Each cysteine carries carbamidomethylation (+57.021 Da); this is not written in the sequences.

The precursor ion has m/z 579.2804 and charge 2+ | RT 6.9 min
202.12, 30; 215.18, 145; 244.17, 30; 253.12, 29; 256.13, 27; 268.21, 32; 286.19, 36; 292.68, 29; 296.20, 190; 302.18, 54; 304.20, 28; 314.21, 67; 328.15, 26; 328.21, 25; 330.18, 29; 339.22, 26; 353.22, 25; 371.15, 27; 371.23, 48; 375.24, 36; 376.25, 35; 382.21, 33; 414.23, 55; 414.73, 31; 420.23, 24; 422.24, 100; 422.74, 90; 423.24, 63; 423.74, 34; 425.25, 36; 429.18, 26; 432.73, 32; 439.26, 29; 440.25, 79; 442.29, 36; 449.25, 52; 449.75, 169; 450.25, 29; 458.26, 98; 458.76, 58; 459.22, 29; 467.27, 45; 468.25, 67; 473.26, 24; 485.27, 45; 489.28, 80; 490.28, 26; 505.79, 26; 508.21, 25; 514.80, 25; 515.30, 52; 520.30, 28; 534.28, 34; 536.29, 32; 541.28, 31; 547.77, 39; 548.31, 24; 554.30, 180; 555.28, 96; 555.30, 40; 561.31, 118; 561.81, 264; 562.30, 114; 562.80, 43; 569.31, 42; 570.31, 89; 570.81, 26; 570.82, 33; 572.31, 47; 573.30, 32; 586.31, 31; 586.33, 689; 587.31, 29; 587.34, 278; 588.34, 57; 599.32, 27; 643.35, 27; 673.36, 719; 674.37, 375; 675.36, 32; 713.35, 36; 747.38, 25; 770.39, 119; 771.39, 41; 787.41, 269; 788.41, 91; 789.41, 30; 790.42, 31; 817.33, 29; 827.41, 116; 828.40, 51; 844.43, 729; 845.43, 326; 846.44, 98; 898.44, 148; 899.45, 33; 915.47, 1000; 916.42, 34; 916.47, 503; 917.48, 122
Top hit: EIAGNSPNAER
Confidence: 0.99
Mods: none; Molecular formula: C46H76N16O19; Monoisotopic mass: 1156.5473 Da; Precursor mass error: -0.9 ppm; Intensity explained: 62%; Protein match: Superoxide dismutase [Cu-Zn] (SOD1, P00445); Position in protein: 34-44; Protein's organism: Saccharomyces cerevisiae; Neutral mass: 1156.546 Da; Residues the ladder does not order: E1-I2, E10-R11
Peak assignments:
304.20,y2
375.24,y3
489.28,y4
586.33,y5
673.36,y6
787.41,y7
844.43,y8
422.74,y8 2+
915.47,y9
458.26,y9 2+
314.21,b3
371.23,b4
485.27,b5
572.31,b6
569.31,y5-NH3
770.39,y7-NH3
827.41,y8-NH3
898.44,y9-NH3
296.20,b3-H2O
353.22,b4-H2O
467.27,b5-H2O
468.25,b5-NH3
554.30,b6-H2O
215.18,a2
570.31,precursor-H2O 2+
490.28,y4 isotope
587.31,y5 isotope
674.37,y6 isotope
771.39,y7-NH3 isotope
788.41,y7 isotope
828.40,y8-NH3 isotope
845.43,y8 isotope
899.45,y9-NH3 isotope
916.42,y9 isotope

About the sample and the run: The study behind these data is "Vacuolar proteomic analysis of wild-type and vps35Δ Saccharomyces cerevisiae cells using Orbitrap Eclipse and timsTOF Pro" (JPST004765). In terms of species, the sample is from Saccharomyces cerevisiae. Recorded for this sample: strain: BY4741; material: isolated vacuoles; genotype: wild type; time: stationary phase. The proteins had been digested by trypsin. Fragments were measured at unit resolution, so match them within 0.5 m/z.